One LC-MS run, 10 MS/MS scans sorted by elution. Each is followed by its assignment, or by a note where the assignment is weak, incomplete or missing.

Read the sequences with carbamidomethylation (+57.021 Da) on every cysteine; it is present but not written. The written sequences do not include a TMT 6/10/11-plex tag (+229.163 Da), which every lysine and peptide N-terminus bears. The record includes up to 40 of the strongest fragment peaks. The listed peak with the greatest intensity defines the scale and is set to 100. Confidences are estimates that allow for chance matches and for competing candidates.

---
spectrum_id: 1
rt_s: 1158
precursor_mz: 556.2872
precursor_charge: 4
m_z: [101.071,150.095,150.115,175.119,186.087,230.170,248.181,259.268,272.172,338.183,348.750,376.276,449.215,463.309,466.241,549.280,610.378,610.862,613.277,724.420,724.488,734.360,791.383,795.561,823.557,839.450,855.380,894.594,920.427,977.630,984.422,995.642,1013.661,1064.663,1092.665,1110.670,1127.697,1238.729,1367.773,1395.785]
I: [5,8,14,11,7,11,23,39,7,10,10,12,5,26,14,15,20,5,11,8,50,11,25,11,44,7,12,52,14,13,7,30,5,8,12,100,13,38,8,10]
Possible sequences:
  KHVATN(deam)QEGGQM(ox)QYR: 90%
  KHVATNQ(deam)EGGQM(ox)QYR: 5%
Annotated peaks, assuming the first: b6 (1110.670); b4 (894.594); b2 (724.488); b3 (823.557); b7 (1238.729); b5 (995.642); y7-CH4SO (791.383); y4-CH4SO (549.280); y8-CH4SO (920.427); y3 (466.241); b5-H2O (977.630); y7 (855.380); b6-H2O (1092.665); y4 (613.277); y1 (175.119); whole tag (230.170); y6-CH4SO (734.360); a3 (795.561); y2 (338.183); b8 (1367.773); y8 (984.422); int GQ (186.087); b7-H2O++ (610.862); y3-NH3 (449.215); Imm-Q (101.071)

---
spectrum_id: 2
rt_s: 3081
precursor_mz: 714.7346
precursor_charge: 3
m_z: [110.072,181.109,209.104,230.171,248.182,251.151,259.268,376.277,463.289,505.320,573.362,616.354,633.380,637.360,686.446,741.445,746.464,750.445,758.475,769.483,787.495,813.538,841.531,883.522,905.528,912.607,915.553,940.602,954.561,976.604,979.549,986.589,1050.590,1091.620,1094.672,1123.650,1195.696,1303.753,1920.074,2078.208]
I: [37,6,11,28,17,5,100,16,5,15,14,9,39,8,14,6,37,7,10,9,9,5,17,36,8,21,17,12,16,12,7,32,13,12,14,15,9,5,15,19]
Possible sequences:
  M(ox)LFITQAHAHLQEK via the M+1 peak: 99%
Annotated peaks: y3 (633.380); Imm-H (110.072); y4 (746.464); y5 (883.522); b7-CH4SO (986.589); whole tag (230.171); b6-CH4SO (915.553); y1 (376.277); y6 (954.561); y2 (505.320); b8-CH4SO (1123.650); b3-CH4SO (573.362); b4-CH4SO (686.446); b7 (1050.590); y7 (1091.620); y3-NH3 (616.354); b5-CH4SO (787.495); b3 (637.360); b4 (750.445); b6 (979.549)

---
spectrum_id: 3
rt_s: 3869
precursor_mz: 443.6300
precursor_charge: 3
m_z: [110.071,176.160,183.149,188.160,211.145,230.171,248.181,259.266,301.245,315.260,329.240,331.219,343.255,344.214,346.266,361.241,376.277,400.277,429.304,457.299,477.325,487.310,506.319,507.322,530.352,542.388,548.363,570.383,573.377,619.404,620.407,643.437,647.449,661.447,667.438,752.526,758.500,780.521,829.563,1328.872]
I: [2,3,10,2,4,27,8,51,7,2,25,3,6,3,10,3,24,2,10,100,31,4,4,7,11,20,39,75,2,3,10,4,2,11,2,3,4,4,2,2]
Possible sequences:
  VQLPLATK via the M+1 peak: 99%
Annotated peaks: b2 (457.299); b3 (570.383); y3 (548.363); y2 (477.325); whole tag (230.171); b1 (329.240); y1 (376.277); a3 (542.388); y3-H2O (530.352); y4 (661.447); a2 (429.304); int LP-CO (183.149); a1 (301.245); y5 (758.500); y4-H2O (643.437); b5 (780.521); int LP (211.145); a5 (752.526); b4 (667.438)

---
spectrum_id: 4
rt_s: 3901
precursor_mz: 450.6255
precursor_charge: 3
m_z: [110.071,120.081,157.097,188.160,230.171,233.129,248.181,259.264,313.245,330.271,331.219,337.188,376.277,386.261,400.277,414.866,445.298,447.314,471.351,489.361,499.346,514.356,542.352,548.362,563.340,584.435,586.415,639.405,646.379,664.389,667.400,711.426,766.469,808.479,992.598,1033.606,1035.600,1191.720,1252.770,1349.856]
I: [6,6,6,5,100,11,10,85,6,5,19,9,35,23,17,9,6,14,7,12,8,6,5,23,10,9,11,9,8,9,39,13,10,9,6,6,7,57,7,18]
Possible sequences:
  LGYTVPIK via the M+1 peak: 99%
Annotated peaks: whole tag (230.171); y1 (376.277); b2 (400.277); y2 (489.361); y3 (586.415); b3 (563.340); b4 (664.389); b4-H2O (646.379); y2-H2O (471.351)

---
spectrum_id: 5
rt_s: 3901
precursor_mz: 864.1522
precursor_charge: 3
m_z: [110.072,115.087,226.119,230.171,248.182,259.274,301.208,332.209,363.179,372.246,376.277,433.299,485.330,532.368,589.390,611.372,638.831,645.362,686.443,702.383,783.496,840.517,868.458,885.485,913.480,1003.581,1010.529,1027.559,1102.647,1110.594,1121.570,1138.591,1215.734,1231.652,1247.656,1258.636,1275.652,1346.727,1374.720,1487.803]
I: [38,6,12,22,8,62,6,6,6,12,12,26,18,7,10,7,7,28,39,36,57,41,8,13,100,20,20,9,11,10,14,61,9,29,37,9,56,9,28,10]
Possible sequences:
  AALCGPNPQHVIVYGPPGVGK via the M+1 peak: 99%
Annotated peaks: b7 (913.480); b9 (1138.591); y6 (783.496); b10 (1275.652); y7 (840.517); y5 (686.443); Imm-H (110.072); a10 (1247.656); b5 (702.383); b4 (645.362); b11 (1374.720); y2 (433.299); whole tag (230.171); y8 (1003.581); b8 (1010.529); b3 (485.330); b9-NH3 (1121.570); a7 (885.485); b2 (372.246); y1 (376.277); int PQ (226.119); y9 (1102.647); a9 (1110.594); b12 (1487.803); y4 (589.390); a11 (1346.727); b10-NH3 (1258.636); y10 (1215.734); y3 (532.368); b1 (301.208); int PQH (363.179)

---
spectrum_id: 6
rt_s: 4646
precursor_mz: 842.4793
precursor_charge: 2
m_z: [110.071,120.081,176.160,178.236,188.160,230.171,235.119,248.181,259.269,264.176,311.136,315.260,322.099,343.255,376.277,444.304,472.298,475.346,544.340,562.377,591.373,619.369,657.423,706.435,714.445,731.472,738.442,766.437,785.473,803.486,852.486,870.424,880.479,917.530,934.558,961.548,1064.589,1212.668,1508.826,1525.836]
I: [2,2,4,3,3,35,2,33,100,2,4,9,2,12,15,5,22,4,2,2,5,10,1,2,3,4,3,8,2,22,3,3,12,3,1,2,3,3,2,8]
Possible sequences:
  LEFFNPSGSVK via the M+1 peak: 99%
Annotated peaks: whole tag (230.171); b2 (472.298); y6 (803.486); y1 (376.277); b1 (343.255); b5 (880.479); b3 (619.369); a1 (315.260); b4 (766.437); a3 (591.373); a2 (444.304); y2 (475.346); y7 (917.530); a4 (738.442); y8 (1064.589); a5 (852.486); y5 (706.435); y3 (562.377); y6-H2O (785.473); Imm-F (120.081)

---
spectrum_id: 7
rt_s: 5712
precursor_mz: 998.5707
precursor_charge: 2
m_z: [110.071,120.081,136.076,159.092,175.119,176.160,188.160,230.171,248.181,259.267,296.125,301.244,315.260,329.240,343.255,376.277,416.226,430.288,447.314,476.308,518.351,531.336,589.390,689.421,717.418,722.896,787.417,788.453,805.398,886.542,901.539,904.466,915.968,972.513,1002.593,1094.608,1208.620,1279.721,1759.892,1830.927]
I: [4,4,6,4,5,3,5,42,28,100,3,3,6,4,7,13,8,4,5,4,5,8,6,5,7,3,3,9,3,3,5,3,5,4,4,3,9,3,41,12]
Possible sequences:
  LSTWALTFEQAAAK via the M+1 peak: 99%
Annotated peaks: whole tag (230.171); y1 (376.277); b5 (788.453); b3 (531.336); b4 (717.418); b1 (343.255); y4 (589.390); a1 (315.260); y2 (447.314); b6 (901.539); a4 (689.421); y3 (518.351); Imm-W (159.092); Imm-F (120.081); b2 (430.288); b7 (1002.593); y8 (1094.608)

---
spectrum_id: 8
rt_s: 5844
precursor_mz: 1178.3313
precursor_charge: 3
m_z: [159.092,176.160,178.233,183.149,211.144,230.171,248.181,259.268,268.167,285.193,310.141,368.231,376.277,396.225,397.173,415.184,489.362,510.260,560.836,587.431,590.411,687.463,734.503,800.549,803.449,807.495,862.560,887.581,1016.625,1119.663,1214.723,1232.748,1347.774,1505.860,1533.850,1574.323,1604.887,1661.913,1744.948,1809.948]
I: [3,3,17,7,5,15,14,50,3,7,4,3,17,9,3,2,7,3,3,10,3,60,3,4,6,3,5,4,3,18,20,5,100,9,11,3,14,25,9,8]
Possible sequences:
  KFQAGELDWAGM(ox)PLGQLPTESLPTLK via the M+2 peak: 95%
Annotated peaks: b8 (1347.774); y4 (687.463); b11 (1661.913); y9 (1214.723); b6 (1119.663); y1 (376.277); whole tag (230.171); b10 (1604.887); b9 (1533.850); b1 (587.431); a9 (1505.860); int PLGQ (396.225); b12-CH4SO (1744.948); y2 (489.362); int PL-CO (183.149); b7 (1232.748); int PL (211.144); b3 (862.560); y6 (887.581); y5 (800.549); Imm-W (159.092); y3 (590.411); int PLG (268.167); y7 (1016.625); b2 (734.503); int GELD (415.184)

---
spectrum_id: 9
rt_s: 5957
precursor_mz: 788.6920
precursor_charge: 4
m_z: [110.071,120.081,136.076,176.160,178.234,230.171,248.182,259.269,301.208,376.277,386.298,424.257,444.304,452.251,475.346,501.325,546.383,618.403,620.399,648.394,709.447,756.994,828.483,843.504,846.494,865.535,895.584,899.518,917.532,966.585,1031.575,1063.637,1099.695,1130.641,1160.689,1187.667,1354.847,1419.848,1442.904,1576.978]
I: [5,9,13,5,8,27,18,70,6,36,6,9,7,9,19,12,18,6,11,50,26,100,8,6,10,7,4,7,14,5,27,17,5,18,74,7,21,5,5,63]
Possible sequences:
  TIGFPTANVGLN(deam)NSYIVPPTGVYAVK: 40%
  TIGFPTANVGLNN(deam)SYIVPPTGVYAVK: 35%
  TIGFPTANVGLNNSYIVPPTGVYAVK via the M+1 peak: 10%
Annotated peaks, assuming the first: y9 (1160.689); b4 (648.394); y1 (376.277); whole tag (230.171); b8 (1031.575); y4 (709.447); y2 (475.346); b9 (1130.641); y3 (546.383); y8 (1063.637); b7 (917.532); Imm-Y (136.076); b3 (501.325); a4 (620.399); b6 (846.494); int PPTGV (452.251); Imm-F (120.081); b6-H2O (828.483); b7-H2O (899.518); b10 (1187.667); b2 (444.304); y6 (865.535); y7 (966.585)

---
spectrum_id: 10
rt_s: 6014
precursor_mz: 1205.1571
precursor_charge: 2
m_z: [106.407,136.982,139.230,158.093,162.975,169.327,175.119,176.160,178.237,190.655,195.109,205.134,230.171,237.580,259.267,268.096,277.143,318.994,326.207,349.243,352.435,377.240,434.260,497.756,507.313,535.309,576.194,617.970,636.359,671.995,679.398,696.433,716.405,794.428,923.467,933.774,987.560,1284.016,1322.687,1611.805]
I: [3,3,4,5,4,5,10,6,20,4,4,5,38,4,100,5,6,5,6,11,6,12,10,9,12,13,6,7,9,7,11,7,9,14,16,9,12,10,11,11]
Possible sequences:
  FGTTASEASQLVGTLGNISGIR via the M+1 peak: 90%
Annotated peaks: whole tag (230.171); b7 (923.467); b6 (794.428); b3 (535.309); a3 (507.313); b1 (377.240); y10 (987.560); b11 (1322.687); a1 (349.243); b2 (434.260); y1 (175.119); y7 (716.405); b4 (636.359); y1-NH3 (158.093)

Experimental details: Organism: Bacillus subtilis PY79. Digestion protease: trypsin. MS instrument: Orbitrap Fusion.